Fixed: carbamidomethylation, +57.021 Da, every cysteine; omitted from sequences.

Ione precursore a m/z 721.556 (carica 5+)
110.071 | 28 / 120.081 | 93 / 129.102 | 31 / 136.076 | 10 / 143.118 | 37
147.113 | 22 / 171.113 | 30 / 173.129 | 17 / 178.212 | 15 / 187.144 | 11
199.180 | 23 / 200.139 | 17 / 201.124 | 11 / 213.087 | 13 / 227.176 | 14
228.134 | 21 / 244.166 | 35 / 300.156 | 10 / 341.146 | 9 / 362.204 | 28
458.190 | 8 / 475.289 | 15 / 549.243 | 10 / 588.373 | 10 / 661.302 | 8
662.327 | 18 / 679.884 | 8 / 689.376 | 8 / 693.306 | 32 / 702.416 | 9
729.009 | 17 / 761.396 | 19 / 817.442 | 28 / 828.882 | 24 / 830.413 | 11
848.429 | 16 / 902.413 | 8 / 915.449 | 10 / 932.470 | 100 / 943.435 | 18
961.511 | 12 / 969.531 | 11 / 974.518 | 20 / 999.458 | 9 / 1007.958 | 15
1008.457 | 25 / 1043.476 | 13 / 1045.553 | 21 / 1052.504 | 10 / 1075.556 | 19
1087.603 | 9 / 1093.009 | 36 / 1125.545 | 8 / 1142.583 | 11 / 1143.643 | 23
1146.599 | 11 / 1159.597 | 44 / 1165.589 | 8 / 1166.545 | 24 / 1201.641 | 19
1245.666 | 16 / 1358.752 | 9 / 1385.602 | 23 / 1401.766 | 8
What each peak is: nothing assigned
Best match: no confident match
Measured neutral mass: 3602.744 Da

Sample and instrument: Taxonomy: Borreliella burgdorferi. Sample conditions: run type: fraction series; strain: B31-5A4; extract: total proteome, high pH reversed-phase fractionation; fraction: fraction 4.